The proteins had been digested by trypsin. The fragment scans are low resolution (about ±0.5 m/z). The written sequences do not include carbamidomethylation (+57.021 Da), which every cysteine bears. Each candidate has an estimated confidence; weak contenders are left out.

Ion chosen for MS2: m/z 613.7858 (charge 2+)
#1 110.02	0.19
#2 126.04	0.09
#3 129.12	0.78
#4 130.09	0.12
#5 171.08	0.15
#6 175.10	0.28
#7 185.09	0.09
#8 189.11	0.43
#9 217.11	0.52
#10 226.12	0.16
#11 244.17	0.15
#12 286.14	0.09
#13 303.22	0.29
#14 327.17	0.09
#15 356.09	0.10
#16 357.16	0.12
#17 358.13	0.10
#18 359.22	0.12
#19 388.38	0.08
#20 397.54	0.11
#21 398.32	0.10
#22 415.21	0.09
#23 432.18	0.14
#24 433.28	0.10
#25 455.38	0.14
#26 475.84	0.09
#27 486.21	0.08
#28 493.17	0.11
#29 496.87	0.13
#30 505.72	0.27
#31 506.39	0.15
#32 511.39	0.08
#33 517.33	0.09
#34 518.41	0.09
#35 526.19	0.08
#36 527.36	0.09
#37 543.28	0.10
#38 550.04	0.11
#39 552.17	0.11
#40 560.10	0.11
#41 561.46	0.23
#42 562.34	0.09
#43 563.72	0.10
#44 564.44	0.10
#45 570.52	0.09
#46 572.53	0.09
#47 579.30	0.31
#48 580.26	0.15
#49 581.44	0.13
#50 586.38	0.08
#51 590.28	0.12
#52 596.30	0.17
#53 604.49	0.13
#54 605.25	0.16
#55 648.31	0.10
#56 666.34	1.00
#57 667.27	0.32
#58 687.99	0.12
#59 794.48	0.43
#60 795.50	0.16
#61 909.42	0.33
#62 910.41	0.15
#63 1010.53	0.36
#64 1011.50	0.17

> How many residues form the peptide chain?
It has 11 residues.

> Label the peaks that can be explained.
175.10 is y(1) | 303.22 is y(3) | 432.18 is y(4) | 579.30 is y(5) | 666.34 is y(6) | 794.48 is y(7) | 909.42 is y(8) | 455.38 is y(8)++ | 1010.53 is y(9) | 570.52 is y(10)++ | 217.11 is b(2) | 648.31 is b(6) | 286.14 is y(3)-NH3 | 543.28 is b(5)-H2O | 189.11 is a(2) | 415.21 is b(4)-H2O or y(4)-NH3 | 580.26 is y(5) M+1 | 667.27 is y(6) M+1 | 795.50 is y(7) M+1 | 910.41 is y(8) M+1 | 1011.50 is y(9) M+1

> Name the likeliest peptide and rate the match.
SETDKSFEGAR
Certainty: secure

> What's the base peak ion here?
The ion at m/z 666.34 is y(6), corresponding to the last 6 residues (SFEGAR), charge 1+.

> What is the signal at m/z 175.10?
The ion y(1) gives the peak at m/z 175.10; it corresponds to the last residue (R), charge 1+.